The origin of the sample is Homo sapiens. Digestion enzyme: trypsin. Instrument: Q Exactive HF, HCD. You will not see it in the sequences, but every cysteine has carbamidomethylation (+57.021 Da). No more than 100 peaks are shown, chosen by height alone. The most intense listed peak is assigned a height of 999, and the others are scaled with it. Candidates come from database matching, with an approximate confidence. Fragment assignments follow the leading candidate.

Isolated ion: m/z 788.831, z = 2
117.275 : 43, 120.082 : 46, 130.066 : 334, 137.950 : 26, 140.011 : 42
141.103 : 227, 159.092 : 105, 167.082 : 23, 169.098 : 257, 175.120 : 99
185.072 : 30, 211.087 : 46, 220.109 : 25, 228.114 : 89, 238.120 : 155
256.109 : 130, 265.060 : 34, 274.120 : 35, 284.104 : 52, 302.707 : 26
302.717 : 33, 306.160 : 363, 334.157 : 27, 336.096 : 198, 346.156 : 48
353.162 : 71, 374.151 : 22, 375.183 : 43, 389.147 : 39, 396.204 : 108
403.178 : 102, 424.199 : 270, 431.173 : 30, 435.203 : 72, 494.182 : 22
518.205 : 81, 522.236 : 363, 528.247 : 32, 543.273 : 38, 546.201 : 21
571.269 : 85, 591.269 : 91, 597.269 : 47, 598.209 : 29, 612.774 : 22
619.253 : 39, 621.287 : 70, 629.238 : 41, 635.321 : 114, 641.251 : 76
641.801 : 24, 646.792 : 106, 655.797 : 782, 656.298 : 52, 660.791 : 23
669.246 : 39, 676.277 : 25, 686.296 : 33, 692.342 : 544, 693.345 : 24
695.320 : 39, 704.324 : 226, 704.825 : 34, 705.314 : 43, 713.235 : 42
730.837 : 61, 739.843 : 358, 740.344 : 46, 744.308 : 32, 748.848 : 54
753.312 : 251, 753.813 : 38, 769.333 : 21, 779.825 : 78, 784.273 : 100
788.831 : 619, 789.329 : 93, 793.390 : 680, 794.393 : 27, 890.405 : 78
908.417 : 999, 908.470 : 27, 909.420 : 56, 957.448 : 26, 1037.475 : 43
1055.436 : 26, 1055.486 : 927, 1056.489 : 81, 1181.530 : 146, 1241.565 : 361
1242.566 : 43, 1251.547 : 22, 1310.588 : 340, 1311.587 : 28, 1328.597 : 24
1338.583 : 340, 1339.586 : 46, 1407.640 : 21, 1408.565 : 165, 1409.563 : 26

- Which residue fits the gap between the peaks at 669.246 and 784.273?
  The gap comes to 115.027. The residue that fits is aspartate (D), residue mass 115.027.

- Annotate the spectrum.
  175.120 -> y1 | 306.160 -> y2 | 435.203 -> y3 | 522.236 -> y4 | 635.321 -> y5 | 692.342 -> y6 | 793.390 -> y7 | 908.417 -> y8 | 1055.486 -> y9 | 528.247 -> y9^2+ | 1241.565 -> y10 | 621.287 -> y10^2+ | 1408.565 -> y11 | 753.312 -> y12^2+ | 169.098 -> b2 | 336.096 -> b3 | 669.246 -> b5 | 784.273 -> b6 | 1055.436 -> b9 | 890.405 -> y8-H2O | 1037.475 -> y9-H2O | 612.774 -> y10-NH3^2+ | 1310.588 -> y11-H3PO4 | 655.797 -> y11-H3PO4^2+ | 1407.640 -> y12-H3PO4 | 704.324 -> y12-H3PO4^2+ | 744.308 -> y12-H2O^2+ | 238.120 -> b3-H3PO4 | 424.199 -> b4-H3PO4 | 571.269 -> b5-H3PO4 | 686.296 -> b6-H3PO4 | 957.448 -> b9-H3PO4 | 141.103 -> a2 | 641.251 -> a5 | 739.843 -> prec-H3PO4^2+ | 779.825 -> prec-H2O^2+ | 788.831 -> prec^2+ | 265.060 -> internal PS[+79.9663] | 334.157 -> internal WF | 598.209 -> internal PS[+79.9663]WF | 713.235 -> internal PS[+79.9663]WFD | 120.082 -> imm. F | 159.092 -> imm. W | 656.298 -> y11-H3PO4^2+ M+1 | 693.345 -> y6 M+1 | 704.825 -> y12-H3PO4^2+ M+1 | 740.344 -> prec-H3PO4^2+ M+1 | 753.813 -> y12^2+ M+1 | 789.329 -> prec^2+ M+1 | 794.393 -> y7 M+1 | 909.420 -> y8 M+1 | 1056.489 -> y9 M+1 | 1242.566 -> y10 M+1 | 1311.587 -> y11-H3PO4 M+1 | 1409.563 -> y11 M+1

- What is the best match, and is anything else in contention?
  APS[+79.9663]WFDTGLSEMR, high, 99%

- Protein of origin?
  Alpha-crystallin B chain (CRYAB, P02511), residues 57 to 69.

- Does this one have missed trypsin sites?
  Missed cleavages: none.

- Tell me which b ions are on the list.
  b2, b3, b5, b6 and b9.